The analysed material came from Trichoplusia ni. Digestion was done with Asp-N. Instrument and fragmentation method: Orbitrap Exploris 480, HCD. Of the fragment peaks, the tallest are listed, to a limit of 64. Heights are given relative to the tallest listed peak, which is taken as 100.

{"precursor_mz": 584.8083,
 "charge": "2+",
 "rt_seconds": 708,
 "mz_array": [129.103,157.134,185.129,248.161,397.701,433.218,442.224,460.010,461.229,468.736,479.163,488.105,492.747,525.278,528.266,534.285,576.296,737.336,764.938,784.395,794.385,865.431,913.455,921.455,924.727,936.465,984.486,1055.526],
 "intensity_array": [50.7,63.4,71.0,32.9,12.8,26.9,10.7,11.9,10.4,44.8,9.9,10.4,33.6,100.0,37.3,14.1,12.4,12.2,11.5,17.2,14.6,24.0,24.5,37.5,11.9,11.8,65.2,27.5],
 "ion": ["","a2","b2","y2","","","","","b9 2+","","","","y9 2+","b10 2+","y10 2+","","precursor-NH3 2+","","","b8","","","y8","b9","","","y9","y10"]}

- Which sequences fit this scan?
  1) LAAGADREHKT (prob. 0.99)

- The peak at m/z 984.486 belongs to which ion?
  The identity of the m/z 984.486 peak is y9: the last 9 residues (AGADREHKT), charge 1+.

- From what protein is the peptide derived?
  Ankyrin repeat domain-containing protein 17 isoform X1 (LOC113496677, A0A7E5VUF2), residues 383 to 393.

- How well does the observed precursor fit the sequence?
  A theoretical m/z of 584.8071 puts the error at +2.1 ppm.